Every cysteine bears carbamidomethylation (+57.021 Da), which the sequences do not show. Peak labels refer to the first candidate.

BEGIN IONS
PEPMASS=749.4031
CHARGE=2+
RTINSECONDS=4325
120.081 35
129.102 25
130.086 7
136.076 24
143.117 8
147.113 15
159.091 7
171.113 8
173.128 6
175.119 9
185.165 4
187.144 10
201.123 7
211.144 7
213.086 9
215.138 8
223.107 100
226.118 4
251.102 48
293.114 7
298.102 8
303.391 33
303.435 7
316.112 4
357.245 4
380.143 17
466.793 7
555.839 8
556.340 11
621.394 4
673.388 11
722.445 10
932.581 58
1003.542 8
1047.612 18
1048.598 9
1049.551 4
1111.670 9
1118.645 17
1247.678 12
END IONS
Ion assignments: 147.113: y1 +K; 621.394: y5; 722.445: y6 +T; 932.581: y8 +PL; 466.793: y8²⁺; 1047.612: y9 +D; 1118.645: y10 +A; 1247.678: y11 +E; 251.102: b2 +SY; 380.143: b3 +E; 129.102: y1-H2O; 130.086: y1-NH3; 223.107: a2; 187.144: internal LT-CO; 211.144: internal PL; 213.086: internal DP; 215.138: internal LT; 293.114: internal YE; 298.102: internal EAD-H2O; 316.112: internal EAD; 673.388: internal PLTTLF; 120.081: imm. F; 136.076: imm. Y
First choice: SYEADPLTTLFIK
Confidence: 0.90
Alternative assignments: -
Modified residues: none
Precursor mass error: +10.3 ppm
Matched intensity: 76%
Bond coverage: 7 of 12
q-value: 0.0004
Measured neutral mass: 1496.792 Da

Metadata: Proteins were digested with trypsin. Method used for fragmentation: HCD.